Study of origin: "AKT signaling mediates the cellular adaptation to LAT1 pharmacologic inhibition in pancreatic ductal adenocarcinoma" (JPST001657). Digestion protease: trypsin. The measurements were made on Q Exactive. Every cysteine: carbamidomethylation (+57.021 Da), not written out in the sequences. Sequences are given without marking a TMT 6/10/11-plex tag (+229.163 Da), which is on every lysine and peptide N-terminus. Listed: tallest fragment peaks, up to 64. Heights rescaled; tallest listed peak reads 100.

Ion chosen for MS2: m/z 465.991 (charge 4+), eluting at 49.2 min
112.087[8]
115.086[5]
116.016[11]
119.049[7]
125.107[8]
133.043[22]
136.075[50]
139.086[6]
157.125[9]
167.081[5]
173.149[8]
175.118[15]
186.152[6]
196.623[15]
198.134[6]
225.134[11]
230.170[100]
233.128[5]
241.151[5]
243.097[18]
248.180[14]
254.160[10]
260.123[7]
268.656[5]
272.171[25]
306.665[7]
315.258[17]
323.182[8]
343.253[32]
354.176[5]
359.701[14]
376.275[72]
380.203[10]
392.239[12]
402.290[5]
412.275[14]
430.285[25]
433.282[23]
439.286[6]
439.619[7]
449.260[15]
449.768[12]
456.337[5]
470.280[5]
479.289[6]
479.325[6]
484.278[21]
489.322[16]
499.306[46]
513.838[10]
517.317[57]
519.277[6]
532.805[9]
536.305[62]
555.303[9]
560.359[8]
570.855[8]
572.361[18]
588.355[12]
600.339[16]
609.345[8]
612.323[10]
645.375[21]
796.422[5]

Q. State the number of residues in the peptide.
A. A total of 12 residues.

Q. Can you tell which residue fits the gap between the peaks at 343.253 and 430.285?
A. gap=87.032; residue=serine (S); residue mass=87.032

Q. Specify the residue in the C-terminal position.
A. Lysine, written K.

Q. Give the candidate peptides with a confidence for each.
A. LSSAGPRS(ph)PYCK
Confidence: 0.99

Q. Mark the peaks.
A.
| m/z | ion |
|---|---|
| 230.170 | tag ion |
| 376.275 | y1 |
| 536.305 | y2 |
| 517.317 | b3 |
| 136.075 | Y immonium |
| 499.306 | b3-H2O |
| 343.253 | b1 |
| 430.285 | b2 |
| 133.043 | C(cam) immonium |
| 484.278 | b8-H3PO4++ |
| 645.375 | b5 |
| 315.258 | a1 |
| 489.322 | a3 |
| 412.275 | b2-H2O |
| 588.355 | b4 |
| 449.768 | b7++ |
| 254.160 | int. PR |
| 532.805 | b9-H3PO4++ |
| 112.087 | R-NH3 immonium |
| 560.359 | a4 |
| 519.277 | y2-NH3 |
| 268.656 | y2++ |
| 402.290 | a2 |
| 796.422 | y4 |

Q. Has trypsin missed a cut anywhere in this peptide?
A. Yes, 1; the enzyme did not cut after R7.

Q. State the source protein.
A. ATPase family AAA domain-containing protein 2 (ATAD2, Q6PL18), residues 335 to 346.